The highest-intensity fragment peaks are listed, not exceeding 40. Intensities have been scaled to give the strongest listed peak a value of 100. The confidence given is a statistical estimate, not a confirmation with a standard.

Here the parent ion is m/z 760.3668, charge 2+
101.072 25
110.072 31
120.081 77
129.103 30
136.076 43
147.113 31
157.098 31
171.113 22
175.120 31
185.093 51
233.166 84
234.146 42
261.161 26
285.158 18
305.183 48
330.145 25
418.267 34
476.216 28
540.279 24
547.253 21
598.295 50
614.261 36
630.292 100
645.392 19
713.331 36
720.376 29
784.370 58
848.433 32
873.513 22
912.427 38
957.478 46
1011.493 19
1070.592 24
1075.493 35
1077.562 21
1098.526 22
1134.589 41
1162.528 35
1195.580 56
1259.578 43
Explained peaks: y10^2+ = 630.292; a2 = 233.166; imm. F = 120.081; y6 = 784.370; y10-CH4SO = 1195.580; internal-PS = 185.093; y10-CH4SO^2+ = 598.295; imm. Y = 136.076; y10 = 1259.578; y7 = 912.427; y4 = 614.261; y5 = 713.331; y8 = 1075.493; y9 = 1162.528; y7-CH4SO = 848.433; internal-PS-CO = 157.098; y1 = 175.120; internal-PSYQ = 476.216; b2 = 261.161; imm. Q = 101.072; y9-CH4SO = 1098.526; internal-PSYQA = 547.253; y8-CH4SO = 1011.493
Suggested sequence: FLPSYQAVEYM[Oxidation]R - 0.99
Mods: oxidation on M11
Theoretical neutral mass: 1518.7177 Da
Precursor error: +0.9 ppm
Explained intensity: 66%
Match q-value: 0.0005
Protein: N(4)-(beta-N-acetylglucosaminyl)-L-asparaginase (AGA, P20933)
Species: Homo sapiens
Probably mixed in: IGNTGGM[Oxidation]LDNILASK/2 at m/z 760.40, with y1 = 147.113; b2 = 171.113; y2 = 234.146; b3 = 285.158; y3 = 305.183; y4 = 418.267; y6 = 645.392; y8 = 873.513; y10 = 1077.562; y11 = 1134.589

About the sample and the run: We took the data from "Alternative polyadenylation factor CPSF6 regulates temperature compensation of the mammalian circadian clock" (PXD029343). Source organism: Homo sapiens. The sample: strain: U-2 OS; material: cells. Proteins were cut into peptides with trypsin. Precursors were fragmented using HCD; instrument: Q Exactive HF.